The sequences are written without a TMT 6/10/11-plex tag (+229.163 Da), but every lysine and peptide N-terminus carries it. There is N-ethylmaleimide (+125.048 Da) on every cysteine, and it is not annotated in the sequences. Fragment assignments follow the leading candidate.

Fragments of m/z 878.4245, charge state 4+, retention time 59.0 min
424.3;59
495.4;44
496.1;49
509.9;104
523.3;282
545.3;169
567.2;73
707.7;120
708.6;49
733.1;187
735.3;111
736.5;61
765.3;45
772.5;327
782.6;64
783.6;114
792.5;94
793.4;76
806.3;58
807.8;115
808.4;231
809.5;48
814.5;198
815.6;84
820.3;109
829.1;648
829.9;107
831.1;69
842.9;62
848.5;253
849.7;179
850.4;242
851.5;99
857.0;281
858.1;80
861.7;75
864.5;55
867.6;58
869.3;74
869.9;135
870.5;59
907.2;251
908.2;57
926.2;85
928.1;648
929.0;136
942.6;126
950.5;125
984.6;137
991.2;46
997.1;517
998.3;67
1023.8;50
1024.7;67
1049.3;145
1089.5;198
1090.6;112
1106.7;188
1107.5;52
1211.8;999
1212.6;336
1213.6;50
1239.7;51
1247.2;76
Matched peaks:
733.1: y11++
814.5: y12++
928.1: y15++
984.6: y16++
1049.3: y17++
1106.7: y18++
1211.8: y20++
808.4: y20+++
1247.2: y21++
926.2: y24+++
997.1: y26+++
523.3: b3+
735.3: b5+
792.5: b6+
509.9: b8++
1089.5: b9+
545.3: b9++
772.5: b13++
829.1: b14++
942.6: b17++
495.4: a3+
907.2: b16++ or y23+++
Suggested sequence: HGVPDGPEAPLDELVGAYPNYNEEEEERR (confidence 0.99)
PTMs: only the fixed ones
Monoisotopic mass: 3509.6538 Da
Backbone bonds with an ion: 11 of 28
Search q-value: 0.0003
Source protein: Protein unc-93 homolog B1 (Unc93b1, Q8VCW4)
Neutral mass: 3509.669 Da

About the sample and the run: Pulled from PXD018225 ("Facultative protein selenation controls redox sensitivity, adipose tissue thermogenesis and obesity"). The specimen is from Mus musculus. Proteins were proteolysed with trypsin. Measured on LTQ Orbitrap Velos (CID). Expect fragment mass errors of up to 0.5 m/z.